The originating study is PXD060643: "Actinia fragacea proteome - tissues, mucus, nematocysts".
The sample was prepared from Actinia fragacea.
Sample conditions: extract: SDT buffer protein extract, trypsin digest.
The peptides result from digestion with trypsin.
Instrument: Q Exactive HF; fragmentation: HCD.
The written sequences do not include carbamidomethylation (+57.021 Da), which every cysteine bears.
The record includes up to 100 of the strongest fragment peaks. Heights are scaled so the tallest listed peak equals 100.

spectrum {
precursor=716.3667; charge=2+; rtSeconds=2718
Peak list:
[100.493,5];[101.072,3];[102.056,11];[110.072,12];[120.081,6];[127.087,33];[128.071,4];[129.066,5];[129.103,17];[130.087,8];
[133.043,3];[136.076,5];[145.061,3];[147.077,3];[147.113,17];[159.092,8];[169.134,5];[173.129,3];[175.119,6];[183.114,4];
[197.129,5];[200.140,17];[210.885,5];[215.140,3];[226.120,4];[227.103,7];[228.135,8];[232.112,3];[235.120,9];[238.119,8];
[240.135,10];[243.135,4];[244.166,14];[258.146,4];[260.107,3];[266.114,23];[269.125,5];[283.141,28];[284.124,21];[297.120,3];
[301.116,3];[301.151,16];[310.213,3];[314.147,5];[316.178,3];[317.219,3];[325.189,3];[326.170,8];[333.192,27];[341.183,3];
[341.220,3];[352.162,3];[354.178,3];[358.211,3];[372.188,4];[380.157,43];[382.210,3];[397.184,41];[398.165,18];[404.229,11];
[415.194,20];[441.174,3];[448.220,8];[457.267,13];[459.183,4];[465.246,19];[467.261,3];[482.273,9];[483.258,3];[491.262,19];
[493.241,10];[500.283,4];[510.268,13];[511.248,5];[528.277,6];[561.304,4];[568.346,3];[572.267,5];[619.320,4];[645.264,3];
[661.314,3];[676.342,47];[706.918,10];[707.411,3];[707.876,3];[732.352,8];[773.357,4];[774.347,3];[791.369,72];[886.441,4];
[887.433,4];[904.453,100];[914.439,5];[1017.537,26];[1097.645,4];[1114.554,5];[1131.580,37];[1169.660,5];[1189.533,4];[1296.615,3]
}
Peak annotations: 101.072 -> imm Q | 102.056 -> imm E | 129.103 -> y1-H2O | 130.087 -> y1-NH3 | 145.061 -> a1 | 147.113 -> y1 | 159.092 -> imm W | 200.140 -> int(NI-CO) | 228.135 -> int(NI) | 283.141 -> b2-H2O | 284.124 -> b2-NH3 | 301.116 -> int(DGQ) | 301.151 -> b2 | 333.192 -> y2 | 341.220 -> int(NIL) | 397.184 -> b3-H2O | 398.165 -> b3-NH3 | 404.229 -> y3 | 415.194 -> b3 | 491.262 -> y4 | 500.283 -> a4 | 510.268 -> b4-H2O | 511.248 -> b4-NH3 | 528.277 -> b4 | 619.320 -> y5 | 676.342 -> y6 | 773.357 -> y7-H2O | 774.347 -> y7-NH3 | 791.369 -> y7 | 886.441 -> y8-H2O | 887.433 -> y8-NH3 | 904.453 -> y8 | 1017.537 -> y9 | 1114.554 -> y10-NH3 | 1131.580 -> y10
Proposed sequence: [Carbamyl]-EKNILDGQSAWK, probability 50% or EK[Carbamyl]NILDGQSAWK, probability 40%
These differ only in where the modification sits.
Measured neutral mass: 1430.719 Da